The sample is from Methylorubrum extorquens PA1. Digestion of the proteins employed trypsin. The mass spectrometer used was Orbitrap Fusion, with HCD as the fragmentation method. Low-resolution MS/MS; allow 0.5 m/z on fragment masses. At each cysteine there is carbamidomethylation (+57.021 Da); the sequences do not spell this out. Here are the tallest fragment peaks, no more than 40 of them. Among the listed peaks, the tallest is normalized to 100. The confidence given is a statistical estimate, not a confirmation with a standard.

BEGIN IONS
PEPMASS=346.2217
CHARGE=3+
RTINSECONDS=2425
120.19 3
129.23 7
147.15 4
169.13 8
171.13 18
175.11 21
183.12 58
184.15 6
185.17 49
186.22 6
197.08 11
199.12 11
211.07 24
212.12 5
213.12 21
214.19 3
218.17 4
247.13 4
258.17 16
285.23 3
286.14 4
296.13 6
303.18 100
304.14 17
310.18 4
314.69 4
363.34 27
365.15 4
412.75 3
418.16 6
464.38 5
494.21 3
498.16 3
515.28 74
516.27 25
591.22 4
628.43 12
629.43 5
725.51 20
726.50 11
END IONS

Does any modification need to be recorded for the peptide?
Negative.

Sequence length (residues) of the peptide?
The peptide has 9 residues.

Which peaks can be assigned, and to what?
y2 at 303.18, y4 at 515.28, a2 at 185.17, y6++ at 363.34, y4 isotope at 516.27, y1 at 175.11, b2 at 213.12, y6 at 725.51, y4++ at 258.17, y5 at 628.43, y6 isotope at 726.50, y3 at 418.16, y5 isotope at 629.43, y5++ at 314.69, y2-NH3 at 286.14, b6++ at 310.18, y7++ at 412.75, y2-H2O at 285.23

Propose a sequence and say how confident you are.
LVVPLPDKR
Estimated confidence: near certain